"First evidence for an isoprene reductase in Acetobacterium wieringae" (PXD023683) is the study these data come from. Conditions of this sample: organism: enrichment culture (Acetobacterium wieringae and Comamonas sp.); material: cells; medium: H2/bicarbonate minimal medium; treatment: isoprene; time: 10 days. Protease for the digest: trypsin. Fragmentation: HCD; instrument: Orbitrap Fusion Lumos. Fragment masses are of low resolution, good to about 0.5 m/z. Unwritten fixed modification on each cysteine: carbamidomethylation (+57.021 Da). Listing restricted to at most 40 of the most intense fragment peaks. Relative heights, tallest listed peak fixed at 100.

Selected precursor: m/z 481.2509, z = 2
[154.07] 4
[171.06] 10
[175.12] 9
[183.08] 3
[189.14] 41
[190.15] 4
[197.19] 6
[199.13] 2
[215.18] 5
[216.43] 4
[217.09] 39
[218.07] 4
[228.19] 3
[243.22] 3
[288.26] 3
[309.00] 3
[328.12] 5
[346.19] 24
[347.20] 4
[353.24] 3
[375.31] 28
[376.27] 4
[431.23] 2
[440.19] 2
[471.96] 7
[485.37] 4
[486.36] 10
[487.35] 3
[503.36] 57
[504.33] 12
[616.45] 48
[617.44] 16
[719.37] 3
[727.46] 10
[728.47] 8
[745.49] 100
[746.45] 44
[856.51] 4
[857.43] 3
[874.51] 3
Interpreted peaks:
y1: 175.12
a2: 189.14
b2-H2O: 199.13
b2: 217.09
y2: 288.26
b3-H2O: 328.12
b3: 346.19
y3: 375.31
y3 isotope: 376.27
a4: 431.23
y4-H2O: 485.37
y4-NH3: 486.36
y4-NH3 isotope: 487.35
y4: 503.36
y4 isotope: 504.33
y5: 616.45
y5 isotope: 617.44
y6-H2O: 727.46
y6: 745.49
y6 isotope: 746.45
y7-H2O: 856.51
y7: 874.51
Sequence: SEEIQSIR [confident]
Modified residues: none
Elemental formula: C39H68N12O16
Precursor mass error: -0.4 ppm
Bond coverage: 7 of 7
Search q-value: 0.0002
Measured neutral mass: 960.487 Da
Residues whose order the peaks leave open: none